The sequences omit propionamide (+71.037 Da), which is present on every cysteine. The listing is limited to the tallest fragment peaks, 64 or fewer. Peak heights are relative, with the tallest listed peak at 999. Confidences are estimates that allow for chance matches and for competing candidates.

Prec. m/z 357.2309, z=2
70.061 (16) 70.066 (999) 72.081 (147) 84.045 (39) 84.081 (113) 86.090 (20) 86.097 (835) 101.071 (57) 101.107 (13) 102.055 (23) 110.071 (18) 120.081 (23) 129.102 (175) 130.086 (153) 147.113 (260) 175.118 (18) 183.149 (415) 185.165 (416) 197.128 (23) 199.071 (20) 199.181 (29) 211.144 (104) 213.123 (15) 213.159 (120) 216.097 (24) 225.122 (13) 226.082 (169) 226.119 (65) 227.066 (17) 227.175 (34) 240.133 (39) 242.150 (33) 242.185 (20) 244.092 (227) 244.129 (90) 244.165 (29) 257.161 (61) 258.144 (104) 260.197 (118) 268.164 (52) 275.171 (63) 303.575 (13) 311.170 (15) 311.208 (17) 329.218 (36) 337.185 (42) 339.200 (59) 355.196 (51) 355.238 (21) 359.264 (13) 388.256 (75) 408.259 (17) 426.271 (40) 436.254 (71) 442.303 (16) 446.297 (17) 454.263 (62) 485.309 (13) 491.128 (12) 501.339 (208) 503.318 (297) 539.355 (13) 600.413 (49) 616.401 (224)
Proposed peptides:
- PLGSVIK, 0.99
Molecular formula: C33H60N8O9; Calculated monoisotopic mass: 712.4483 Da; Error: -1.5 ppm; Backbone bonds with an ion: 6 of 6; Taxon: Bos taurus; Peptide ends: one end was not made by the enzyme; Stretches of unproven order: none
Marked peaks:
70.066 → imm P
72.081 → imm V
84.081 → imm K-NH3
86.097 → imm L/I
101.107 → imm K
129.102 → y1-H2O
130.086 → y1-NH3
147.113 → y1
183.149 → a2
185.165 → internal-VI-CO
211.144 → b2
213.159 → internal-VI
226.119 → internal-GSV-H2O
240.133 → internal-LGS-H2O
242.185 → y2-H2O
244.129 → internal-GSV
258.144 → internal-LGS
260.197 → y2
268.164 → b3
337.185 → b4-H2O
355.196 → b4
359.264 → y3
426.271 → a5
436.254 → b5-H2O
446.297 → y4
454.263 → b5
485.309 → y5-H2O
503.318 → y5
616.401 → y6

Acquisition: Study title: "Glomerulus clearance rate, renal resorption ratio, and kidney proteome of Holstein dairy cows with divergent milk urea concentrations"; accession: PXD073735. The sample was taken from Bos taurus. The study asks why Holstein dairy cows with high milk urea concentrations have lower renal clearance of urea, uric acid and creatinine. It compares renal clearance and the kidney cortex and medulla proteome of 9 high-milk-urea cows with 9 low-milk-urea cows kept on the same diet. Digest: trypsin. The peptides were measured on Q Exactive HF.